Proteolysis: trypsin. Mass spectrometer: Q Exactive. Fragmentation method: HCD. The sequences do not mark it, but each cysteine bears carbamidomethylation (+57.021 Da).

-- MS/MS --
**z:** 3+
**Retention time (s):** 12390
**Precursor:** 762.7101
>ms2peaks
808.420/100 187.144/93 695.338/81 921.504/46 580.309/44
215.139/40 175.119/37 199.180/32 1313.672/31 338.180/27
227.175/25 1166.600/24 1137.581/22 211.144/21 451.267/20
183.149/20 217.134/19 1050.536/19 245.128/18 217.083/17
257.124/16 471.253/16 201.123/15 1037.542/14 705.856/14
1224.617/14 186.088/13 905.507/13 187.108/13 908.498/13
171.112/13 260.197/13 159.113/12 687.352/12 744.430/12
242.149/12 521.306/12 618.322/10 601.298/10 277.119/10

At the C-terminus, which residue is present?
R (arginine).

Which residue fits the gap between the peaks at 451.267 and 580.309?
A gap of 129.042 fits glutamate (E), residue mass 129.043.

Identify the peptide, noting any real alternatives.
1) TIANAFIDDTSSEILDELYR	almost certain, 99%

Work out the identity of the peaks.
m/z 175.119: y1
m/z 338.180: y2
m/z 451.267: y3
m/z 580.309: y4
m/z 695.338: y5
m/z 808.420: y6
m/z 921.504: y7
m/z 1050.536: y8
m/z 1137.581: y9
m/z 1224.617: y10
m/z 215.139: b2
m/z 471.253: b5
m/z 618.322: b6
m/z 601.298: b6-NH3
m/z 187.144: a2
m/z 186.088: int. AN
m/z 199.180: int. IL-CO
m/z 217.083: int. DT
m/z 227.175: int. IL
m/z 257.124: int. ANA

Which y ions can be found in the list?
y1, y2, y3, y4, y5, y6, y7, y8, y9 and y10.

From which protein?
Tumor necrosis factor alpha-induced protein 8-like protein 1 (TNFAIP8L1, A0A674HEZ1), residues 258 to 277.